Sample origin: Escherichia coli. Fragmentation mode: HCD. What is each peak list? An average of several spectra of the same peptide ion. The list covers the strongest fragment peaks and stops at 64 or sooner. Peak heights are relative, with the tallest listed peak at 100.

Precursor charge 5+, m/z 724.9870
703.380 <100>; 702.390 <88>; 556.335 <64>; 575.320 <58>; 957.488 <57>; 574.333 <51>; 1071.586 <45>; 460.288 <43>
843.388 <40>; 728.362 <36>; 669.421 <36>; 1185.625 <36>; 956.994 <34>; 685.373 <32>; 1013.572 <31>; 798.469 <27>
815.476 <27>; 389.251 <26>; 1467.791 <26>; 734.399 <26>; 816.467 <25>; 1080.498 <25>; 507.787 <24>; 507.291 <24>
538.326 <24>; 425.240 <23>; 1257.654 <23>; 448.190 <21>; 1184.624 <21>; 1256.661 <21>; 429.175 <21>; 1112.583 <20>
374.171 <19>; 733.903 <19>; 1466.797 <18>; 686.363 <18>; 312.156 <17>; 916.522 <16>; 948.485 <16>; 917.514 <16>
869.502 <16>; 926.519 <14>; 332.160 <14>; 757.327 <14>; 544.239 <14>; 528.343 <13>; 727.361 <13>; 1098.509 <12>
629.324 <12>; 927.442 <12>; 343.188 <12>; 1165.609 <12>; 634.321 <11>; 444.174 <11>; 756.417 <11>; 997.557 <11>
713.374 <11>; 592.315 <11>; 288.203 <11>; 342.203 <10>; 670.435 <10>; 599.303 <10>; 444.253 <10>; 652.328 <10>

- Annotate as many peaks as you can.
  y2 288.203
int PFS 332.160
b3 342.203
y6-NH3^2 343.188
y3 389.251
b4-H2O 425.240
y4 460.288
y9^2 507.291
y9^2 M+1 507.787
a5 528.343
b5-H2O 538.326
int PFSDP 544.239
b5 556.335
y5 574.333
b6 669.421
b6 M+1 670.435
y13^2 685.373
y6 702.390
y14^2 733.903
y14^2 M+1 734.399
b7 798.469
y7 815.476
y7 M+1 816.467
b8 869.502
y8 916.522
y8 M+1 917.514
b9 926.519
y18-NH3^2 948.485
y18^2 956.994
y18^2 M+1 957.488
b10 997.557
y9 1013.572
b11 1112.583
b12-H2O 1165.609
y11 1185.625
y12 1256.661
y12 M+1 1257.654
y14 1466.797
y14 M+1 1467.791

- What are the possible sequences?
  IIDTLIEAGADALELGIPFSDPLADGPTIQNATLR (high, 99%)

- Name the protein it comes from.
  Tryptophan synthase alpha chain (trpA, P0A877), residues 36 to 70.

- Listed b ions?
  b3, b5, b6, b7, b8, b9, b10 and b11.

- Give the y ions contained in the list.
  y2, y3, y4, y5, y6, y7, y8, y9, y11, y12, y13, y14 and y18.

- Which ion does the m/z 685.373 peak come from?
  m/z 685.373 is assigned as y13^2, that is, the last 13 residues (LADGPTIQNATLR), charge 2+.